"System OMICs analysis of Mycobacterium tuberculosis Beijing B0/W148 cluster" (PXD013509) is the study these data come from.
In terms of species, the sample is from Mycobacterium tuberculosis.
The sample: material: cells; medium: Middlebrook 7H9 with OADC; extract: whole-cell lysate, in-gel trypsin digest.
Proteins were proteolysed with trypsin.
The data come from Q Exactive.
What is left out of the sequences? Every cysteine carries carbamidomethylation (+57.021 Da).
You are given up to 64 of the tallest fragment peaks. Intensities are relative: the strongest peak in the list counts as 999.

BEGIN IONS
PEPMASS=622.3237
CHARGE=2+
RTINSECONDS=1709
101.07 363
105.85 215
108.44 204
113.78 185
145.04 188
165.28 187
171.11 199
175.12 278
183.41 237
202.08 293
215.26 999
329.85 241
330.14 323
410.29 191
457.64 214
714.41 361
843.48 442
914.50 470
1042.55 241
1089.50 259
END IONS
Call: SNQAENGIAALR
ID confidence: high
Modified residues: none; Molecular formula: C50H86N18O19; Precursor error: +1.0 ppm; Bonds covered: 5 of 11; Protein match: Cell division protein FtsZ (ftsZ, P9WN95); Position in protein: 141-152; Organism: Mycobacterium tuberculosis; Precursor neutral mass: 1242.633 Da
Peak assignments:
101.07 immonium Q
175.12 y1
202.08 b2
330.14 b3
714.41 y7
843.48 y8
914.50 y9
1042.55 y10